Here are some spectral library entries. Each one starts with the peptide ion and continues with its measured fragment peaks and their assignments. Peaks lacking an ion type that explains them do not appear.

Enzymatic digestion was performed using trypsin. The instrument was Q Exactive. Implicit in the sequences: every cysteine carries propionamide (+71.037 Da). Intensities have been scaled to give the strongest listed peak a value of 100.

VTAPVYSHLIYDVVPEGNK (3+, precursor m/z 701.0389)
110.072 / 45.8 <H immonium>
129.102 / 26.0 <y_1-H2O>
130.087 / 8.9 <y_1-NH3>
136.076 / 22.2 <Y immonium>
147.113 / 17.5 <y_1>
173.129 / 27.8 <a_2>
183.113 / 62.1 <b_2-H2O>
201.124 / 33.9 <b_2>
254.150 / 20.1 <b_3-H2O>
318.178 / 20.0 <y_3>
526.265 / 9.3 <y_5-H2O>
527.245 / 9.5 <y_5-NH3>
544.274 / 100.0 <y_5>
584.280 / 13.9 <int(PVYSH)>
643.344 / 13.9 <y_6>
697.369 / 18.5 <int(PVYSHL)>
817.428 / 9.7 <y_14^2>
857.433 / 9.8 <y_8>
915.481 / 10.1 <y_16^2>
1020.500 / 17.6 <y_9>
1133.591 / 11.5 <y_10>
Chance of being right: 99%

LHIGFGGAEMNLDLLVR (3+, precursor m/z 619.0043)
102.055 / 25.2 <E immonium>
104.053 / 44.6 <M immonium>
110.072 / 19.2 <H immonium>
120.081 / 32.0 <F immonium>
173.092 / 12.4 <int(AE-CO)>
175.119 / 45.1 <y_1>
185.165 / 8.2 <int(LV-CO)>
200.139 / 10.6 <int(NL-CO)>
201.088 / 8.3 <int(AE)>
201.123 / 13.1 <int(LD-CO)>
213.160 / 8.3 <int(LV)>
223.156 / 8.7 <a_2>
228.134 / 8.6 <int(NL)>
229.118 / 12.2 <int(LD)>
246.091 / 12.1 <int(MN)>
251.150 / 46.6 <b_2>
257.161 / 9.7 <y_2-NH3>
274.188 / 20.3 <y_2>
342.203 / 9.2 <int(LDL)>
364.236 / 22.9 <b_3>
387.272 / 27.2 <y_3>
421.256 / 6.1 <b_4>
500.357 / 70.1 <y_4>
568.326 / 11.9 <b_5>
615.384 / 100.0 <y_5>
625.353 / 10.4 <b_6>
654.375 / 7.0 <a_7>
682.368 / 29.5 <b_7>
725.414 / 10.5 <a_8>
728.468 / 42.3 <y_6>
753.406 / 38.8 <b_8>
825.486 / 18.0 <y_7-NH3>
842.511 / 65.1 <y_7>
854.458 / 10.6 <a_9>
882.448 / 55.2 <b_9>
956.528 / 14.3 <y_8-NH3>
973.553 / 23.7 <y_8>
1013.495 / 10.0 <b_10>
1127.534 / 10.7 <b_11>
Chance of being right: 99%

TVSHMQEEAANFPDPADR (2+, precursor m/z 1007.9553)
110.072 / 13.9 <H immonium>
173.129 / 7.0 <a_2>
175.119 / 23.2 <y_1>
197.104 / 5.2 <int(SH-CO)>
225.098 / 11.4 <int(SH)>
269.107 / 4.2 <int(HM)>
356.139 / 6.6 <int(SHM)>
397.219 / 8.9 <a_4>
407.204 / 7.5 <b_4-H2O>
425.215 / 14.8 <b_4>
441.211 / 4.5 <y_4-NH3>
458.236 / 100.0 <y_4>
484.195 / 3.3 <int(SHMQ)>
528.261 / 4.6 <a_5>
538.243 / 2.6 <b_5-H2O>
556.254 / 11.8 <b_5>
670.317 / 16.1 <y_6>
684.315 / 7.3 <b_6>
813.349 / 7.5 <b_7>
817.379 / 7.0 <y_7>
864.374 / 7.9 <y_15^2>
907.894 / 6.6 <y_16^2>
931.431 / 7.2 <y_8>
942.396 / 7.3 <b_8>
998.949 / 3.1 <precursor-H2O^2>
999.445 / 5.6 <precursor-NH3^2>
1002.463 / 9.5 <y_9>
1013.438 / 6.4 <b_9>
1073.502 / 10.5 <y_10>
1084.477 / 5.1 <b_10>
1198.518 / 5.0 <b_11>
1202.560 / 11.2 <y_11>
1331.587 / 10.0 <y_12>
1345.591 / 4.6 <b_12>
1459.647 / 11.9 <y_13>
1557.672 / 4.4 <b_14>
1590.691 / 11.6 <y_14>
Chance of being right: 99%

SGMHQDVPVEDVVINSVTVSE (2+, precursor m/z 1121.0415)
148.060 / 3.2 <y_1>
173.129 / 8.4 <int(VT-CO)>
187.107 / 5.6 <int(SV)>
197.129 / 4.4 <int(VP)>
201.124 / 10.1 <int(VT)>
202.083 / 9.9 <int(NS)>
213.160 / 3.7 <int(VI)>
228.135 / 5.2 <int(IN)>
235.093 / 24.6 <y_2>
270.145 / 7.6 <int(SVT-H2O)>
283.141 / 4.9 <int(NSV-H2O)>
288.155 / 7.9 <int(SVT)>
297.156 / 9.0 <int(INS-H2O)>
301.152 / 5.3 <int(NSV)>
315.167 / 5.1 <int(INS)>
326.172 / 6.2 <int(PVE)>
344.146 / 4.1 <int(VED)>
385.164 / 4.4 <a_4>
402.199 / 6.4 <int(NSVT)>
413.161 / 6.0 <b_4>
435.210 / 5.1 <y_4>
441.198 / 25.6 <int(PVED)>
540.267 / 11.2 <int(PVEDV)>
540.741 / 4.1 <b_10^2>
541.214 / 8.4 <b_5>
598.256 / 56.4 <b_11^2>
639.337 / 12.4 <int(PVEDVV)>
647.791 / 55.7 <b_12^2>
656.247 / 26.9 <b_6>
697.324 / 29.5 <b_13^2>
727.320 / 12.7 <a_7>
737.306 / 6.3 <b_7-H2O>
738.288 / 4.5 <b_7-NH3>
753.866 / 4.2 <b_14^2>
754.368 / 4.7 <b_14^2 M+1>
755.315 / 100.0 <b_7>
845.401 / 7.2 <b_16-H2O^2>
854.404 / 12.5 <b_16^2>
951.436 / 11.8 <b_9>
1080.485 / 10.9 <b_10>
1195.504 / 27.7 <b_11>
1294.577 / 31.5 <b_12>
1393.644 / 43.2 <b_13>
1506.732 / 24.1 <b_14>
1620.777 / 5.2 <b_15>
Chance of being right: 99%

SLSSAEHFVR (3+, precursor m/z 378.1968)
102.055 / 7.5 <E immonium>
110.072 / 19.3 <H immonium>
120.081 / 24.1 <F immonium>
131.082 / 5.7 <int(SA-CO)>
147.077 / 12.1 <int(SS-CO)>
157.061 / 9.3 <int(SS-H2O)>
158.092 / 3.8 <y_1-NH3>
159.076 / 2.9 <int(SA)>
173.129 / 100.0 <a_2>
175.072 / 8.6 <int(SS)>
175.119 / 24.5 <y_1>
201.124 / 14.7 <b_2>
249.099 / 3.5 <int(EH-H2O)>
267.110 / 4.2 <int(EH)>
274.188 / 10.6 <y_2>
279.661 / 19.2 <y_4^2>
285.134 / 4.3 <int(HF)>
335.177 / 7.9 <y_5-H2O^2>
338.146 / 2.4 <int(AEH)>
344.182 / 3.7 <y_5^2>
421.256 / 24.7 <y_3>
423.217 / 12.4 <y_7^2>
457.728 / 2.8 <y_8-H2O^2>
466.733 / 12.0 <y_8^2>
541.291 / 2.8 <y_4-NH3>
558.315 / 28.9 <y_4>
669.349 / 3.7 <y_5-H2O>
687.358 / 17.2 <y_5>
758.395 / 16.1 <y_6>
845.433 / 4.8 <y_7>
Chance of being right: 99%